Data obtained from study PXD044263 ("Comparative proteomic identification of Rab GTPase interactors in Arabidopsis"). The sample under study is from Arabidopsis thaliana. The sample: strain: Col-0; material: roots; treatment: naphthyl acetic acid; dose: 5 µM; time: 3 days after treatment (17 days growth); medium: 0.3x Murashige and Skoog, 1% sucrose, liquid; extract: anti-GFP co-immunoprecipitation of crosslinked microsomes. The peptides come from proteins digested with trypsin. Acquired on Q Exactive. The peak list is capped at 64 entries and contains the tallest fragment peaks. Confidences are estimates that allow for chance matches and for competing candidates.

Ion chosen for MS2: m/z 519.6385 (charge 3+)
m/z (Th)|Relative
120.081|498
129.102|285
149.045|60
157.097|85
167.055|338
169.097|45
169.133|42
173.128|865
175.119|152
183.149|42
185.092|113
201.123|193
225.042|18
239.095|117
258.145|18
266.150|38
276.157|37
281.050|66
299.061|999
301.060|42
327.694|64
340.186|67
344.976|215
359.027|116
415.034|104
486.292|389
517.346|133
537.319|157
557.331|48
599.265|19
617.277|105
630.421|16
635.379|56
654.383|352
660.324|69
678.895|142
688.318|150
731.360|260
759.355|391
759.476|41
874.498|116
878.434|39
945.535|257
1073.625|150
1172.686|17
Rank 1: SISPVKADELTLKR (99%)
Mods: none | Chemical formula: C68H121N19O22 | Theoretical neutral mass: 1555.8934 Da | Error: +0.2 ppm | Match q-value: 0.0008
Fragment assignments: a2+ 173.128 | y8+ 945.535 | b2+ 201.123 | y9++ 537.319 | y1+ 175.119 | y9+ 1073.625 | y12++ 678.895 | y4+ 517.346 | y7+ 874.498 | y11++ 635.379 | y6+ 759.476